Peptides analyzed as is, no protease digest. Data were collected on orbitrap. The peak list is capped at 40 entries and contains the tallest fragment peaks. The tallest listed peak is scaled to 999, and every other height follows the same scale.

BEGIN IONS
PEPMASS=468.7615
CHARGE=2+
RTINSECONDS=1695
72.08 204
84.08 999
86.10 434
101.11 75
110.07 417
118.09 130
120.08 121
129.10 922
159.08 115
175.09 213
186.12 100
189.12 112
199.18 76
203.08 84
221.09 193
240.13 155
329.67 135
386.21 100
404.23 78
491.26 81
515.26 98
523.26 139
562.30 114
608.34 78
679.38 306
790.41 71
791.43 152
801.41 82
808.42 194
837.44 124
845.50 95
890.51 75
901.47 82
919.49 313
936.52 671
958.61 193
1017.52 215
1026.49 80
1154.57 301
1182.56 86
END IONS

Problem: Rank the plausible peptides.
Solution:
#1 KEAGKFSAV - near certain

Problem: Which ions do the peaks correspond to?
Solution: 118.09: y1 | 189.12: y2 | 608.34: y6 | 679.38: y7 | 808.42: y8 | 386.21: b4 | 790.41: y8-H2O | 240.13: b2-H2O | 101.11: a1 | 936.52: parent | 72.08: Imm-V | 84.08: Imm-K-NH3 | 120.08: Imm-F

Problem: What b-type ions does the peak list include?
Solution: b4.

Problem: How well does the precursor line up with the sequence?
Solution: The mass error is +0.9 ppm, as the calculated m/z is 468.7611.